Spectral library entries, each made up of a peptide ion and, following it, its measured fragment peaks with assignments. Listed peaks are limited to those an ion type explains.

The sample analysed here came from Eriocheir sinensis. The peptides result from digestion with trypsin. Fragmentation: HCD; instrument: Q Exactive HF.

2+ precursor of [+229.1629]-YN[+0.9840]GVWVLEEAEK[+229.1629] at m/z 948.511
159.092	3	Imm-W
230.170	43	whole tag
343.176	2	int. GVW
365.238	8	a1
376.275	19	y1
393.233	19	b1
505.318	6	y2
508.260	100	b2
565.282	6	b3
576.355	11	y3
636.356	4	a4
664.349	8	b4
705.397	9	y4
822.431	2	a5
834.440	8	y5
850.430	7	b5
939.501	4	parent-H2O(2+)
1046.595	4	y7
1062.585	4	b7
1191.621	4	b8
1232.668	7	y8
1320.663	2	b9
1388.763	34	y10
1391.709	2	b10
1503.789	7	y11
1520.754	3	b11
Estimated confidence: almost certain

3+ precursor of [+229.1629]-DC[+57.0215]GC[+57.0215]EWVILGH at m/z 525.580
102.055	28	Imm-E
110.072	50	Imm-H
133.043	16	Imm-C(cam)
156.077	88	y1
159.092	100	Imm-W
185.165	10	int. VI-CO
195.087	14	y2-H2O
213.098	90	y2
213.159	6	int. VI
230.170	38	whole tag
258.160	9	int. WV-CO
286.155	8	int. WV
326.182	44	y3
345.197	13	b1
439.266	30	y4
505.228	15	b2
538.335	17	y5
562.249	31	b3
694.284	15	a4
722.280	27	b4
724.414	6	y6
823.328	24	a5
851.322	56	b5
1037.400	7	b6
Estimated confidence: almost certain

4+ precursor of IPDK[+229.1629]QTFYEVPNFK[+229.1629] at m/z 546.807
101.071	4	Imm-Q
102.055	9	Imm-E
120.081	37	Imm-F
136.076	27	Imm-Y
183.149	5	a2
184.108	7	int. PN-CO
197.128	5	int. VP
212.103	27	int. PN
230.170	48	whole tag
249.123	7	int. TF
283.144	6	int. FY-CO
293.113	13	int. YE
311.139	5	int. FY
359.210	22	y4-NH3(2+)
367.724	23	y4(2+)
376.275	100	y1
392.181	4	int. YEV
440.183	3	int. FYE
447.766	5	b6-H2O(2+)
456.771	3	b6(2+)
457.272	4	b6(2+) iso1
523.344	41	y2
530.306	7	b7(2+)
570.344	14	int. PDK[+229.1629]
637.386	35	y3
676.359	10	b9(2+)
698.402	14	int. PDK[+229.1629]Q
717.412	15	y4-NH3
734.439	23	y4
799.449	5	int. PDK[+229.1629]QT
946.518	8	int. PDK[+229.1629]QTF
Estimated confidence: almost certain

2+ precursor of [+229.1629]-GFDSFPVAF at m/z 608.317
120.081	65	Imm-F
143.118	2	int. VA-CO
166.086	45	y1
169.134	34	int. PV-CO
171.113	2	int. VA
197.129	27	int. PV
230.170	11	whole tag
237.123	22	y2
268.165	8	int. PVA
433.243	3	y4
434.260	2	b2
549.287	25	b3
618.309	19	b4-H2O
636.318	51	b4
755.393	30	a5
765.375	11	b5-H2O
783.387	100	b5
880.442	10	b6
951.512	8	a7
979.504	7	b7
Estimated confidence: almost certain

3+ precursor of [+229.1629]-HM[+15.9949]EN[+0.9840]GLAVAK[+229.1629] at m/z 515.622
102.055	8	Imm-E
110.071	42	Imm-H
143.118	35	int. GL-CO
171.113	9	int. GL
230.170	79	whole tag
257.635	6	b2(2+)
322.157	7	b3(2+)
339.233	5	a1
367.228	21	b1
376.275	60	y1
379.670	22	b4(2+)
399.173	6	b5-H2O(2+)
408.181	72	b5(2+)
447.312	100	y2
464.722	17	b6(2+)
500.240	6	b7(2+)
546.381	46	y3
617.417	33	y4
751.356	13	b5-CH4SO
815.354	31	b5
864.435	6	b6-CH4SO
928.438	8	b6
999.479	8	b7
Estimated confidence: almost certain